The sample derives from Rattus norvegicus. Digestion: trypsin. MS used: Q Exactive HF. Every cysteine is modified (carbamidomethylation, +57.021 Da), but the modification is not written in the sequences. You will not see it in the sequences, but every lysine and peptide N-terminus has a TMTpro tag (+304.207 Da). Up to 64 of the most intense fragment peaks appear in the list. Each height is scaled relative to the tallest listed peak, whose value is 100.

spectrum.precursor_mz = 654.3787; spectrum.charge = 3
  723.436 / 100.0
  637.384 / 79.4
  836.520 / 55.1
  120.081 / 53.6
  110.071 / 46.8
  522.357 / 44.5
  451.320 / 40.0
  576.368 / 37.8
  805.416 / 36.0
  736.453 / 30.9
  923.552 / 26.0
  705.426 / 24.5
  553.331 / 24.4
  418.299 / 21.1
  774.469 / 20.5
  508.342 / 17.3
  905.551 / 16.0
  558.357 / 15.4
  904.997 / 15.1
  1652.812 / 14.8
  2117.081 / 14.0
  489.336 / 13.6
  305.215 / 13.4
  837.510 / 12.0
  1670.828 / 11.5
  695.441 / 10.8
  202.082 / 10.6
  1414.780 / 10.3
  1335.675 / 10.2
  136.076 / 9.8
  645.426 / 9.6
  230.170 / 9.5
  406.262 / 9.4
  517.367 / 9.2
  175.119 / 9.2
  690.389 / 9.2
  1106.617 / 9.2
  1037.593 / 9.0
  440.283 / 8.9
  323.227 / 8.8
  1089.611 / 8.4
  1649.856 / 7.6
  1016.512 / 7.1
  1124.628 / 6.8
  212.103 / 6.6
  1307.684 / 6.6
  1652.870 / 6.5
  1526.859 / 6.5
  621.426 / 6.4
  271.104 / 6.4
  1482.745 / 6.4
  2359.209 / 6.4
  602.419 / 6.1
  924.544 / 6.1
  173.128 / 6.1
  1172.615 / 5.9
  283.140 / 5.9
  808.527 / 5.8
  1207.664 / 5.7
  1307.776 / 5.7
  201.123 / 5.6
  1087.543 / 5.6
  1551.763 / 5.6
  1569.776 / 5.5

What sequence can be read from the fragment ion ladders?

With m/z 654.3787 and charge 3+, the precursor has a neutral mass of 1960.114 Da.

y series, reading in from the C-terminus, initial value water plus a proton (19.018):
y1 451.320: +432.302 = K(+304.21)
y2 522.357: +71.037 = A
y3 637.384: +115.027 = D
y4 736.453: +99.069 = V
The gap from the last y ion to the whole peptide (MH+) is 1224.67, which corresponds to residues not identified by this step

The b-ion series, read from the N-terminus, with a start of 1.007 (one proton):
b1 418.299: +417.292 = L/I with the terminal +304.21
b2 489.336: +71.037 = A
b3 576.368: +87.032 = S
b4 723.436: +147.068 = F
b5 836.520: +113.084 = L/I
b6 923.552: +87.032 = S
b7 1037.593: +114.041 = N
b8 1124.628: +87.035 = S

The complement of y 736.453 lies 101.05 from b 1124.628: T

Result: IASFLSNSTVDAK, 1960.113 Da (calculated). These steps cannot tell L from I.

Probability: 99%
Identified fragments: 723.436 [b4], 637.384 [y3], 836.520 [b5], 120.081 [imm F], 522.357 [y2], 451.320 [y1], 576.368 [b3], 736.453 [y4], 923.552 [b6], 705.426 [b4-H2O], 418.299 [b1], 558.357 [b3-H2O], 489.336 [b2], 305.215 [cleaved tag], 695.441 [a4], 202.082 [internal SN], 1106.617 [b8-H2O], 1037.593 [b7], 1124.628 [b8], 173.128 [internal LS-CO], 808.527 [a5], 1207.664 [b9-H2O], 201.123 [internal LS]